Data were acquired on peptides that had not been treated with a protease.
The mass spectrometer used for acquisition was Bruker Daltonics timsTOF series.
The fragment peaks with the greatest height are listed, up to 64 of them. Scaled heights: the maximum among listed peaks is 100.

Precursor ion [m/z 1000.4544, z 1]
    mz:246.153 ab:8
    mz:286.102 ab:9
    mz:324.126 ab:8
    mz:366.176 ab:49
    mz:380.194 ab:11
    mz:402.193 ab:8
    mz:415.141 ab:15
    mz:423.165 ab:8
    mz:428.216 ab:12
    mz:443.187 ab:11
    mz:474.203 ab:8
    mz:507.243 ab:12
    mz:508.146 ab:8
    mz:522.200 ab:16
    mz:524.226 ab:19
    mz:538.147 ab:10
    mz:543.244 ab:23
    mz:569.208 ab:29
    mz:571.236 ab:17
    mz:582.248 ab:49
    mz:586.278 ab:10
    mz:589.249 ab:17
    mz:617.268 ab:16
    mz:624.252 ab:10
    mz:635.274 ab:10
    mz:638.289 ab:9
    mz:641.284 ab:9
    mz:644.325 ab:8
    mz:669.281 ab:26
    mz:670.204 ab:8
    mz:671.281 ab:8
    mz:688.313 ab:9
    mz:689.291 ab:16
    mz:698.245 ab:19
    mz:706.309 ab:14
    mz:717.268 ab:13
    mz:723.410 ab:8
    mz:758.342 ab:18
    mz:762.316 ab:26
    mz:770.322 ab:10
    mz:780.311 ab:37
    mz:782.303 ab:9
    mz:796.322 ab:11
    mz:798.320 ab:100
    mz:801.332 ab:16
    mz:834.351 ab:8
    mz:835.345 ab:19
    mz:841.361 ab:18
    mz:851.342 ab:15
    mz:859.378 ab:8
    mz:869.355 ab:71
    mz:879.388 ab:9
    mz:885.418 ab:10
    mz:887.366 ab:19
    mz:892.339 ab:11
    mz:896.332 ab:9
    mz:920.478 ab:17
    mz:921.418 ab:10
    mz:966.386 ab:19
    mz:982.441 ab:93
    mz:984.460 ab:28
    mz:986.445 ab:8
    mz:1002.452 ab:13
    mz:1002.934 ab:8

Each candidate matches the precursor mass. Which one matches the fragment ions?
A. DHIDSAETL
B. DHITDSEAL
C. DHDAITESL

Candidate B. Totals of matched b and y ions: 4 for A, 7 for B and 3 for C.

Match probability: 0.99
Peak assignments:
m/z 366.176: b3
m/z 582.248: b5
m/z 617.268: y6-H2O
m/z 635.274: y6
m/z 641.284: a6
m/z 669.281: b6
m/z 770.322: a7
m/z 780.311: b7-H2O
m/z 798.320: b7
m/z 841.361: a8
m/z 851.342: b8-H2O
m/z 869.355: b8
m/z 885.418: y8
m/z 982.441: parent-H2O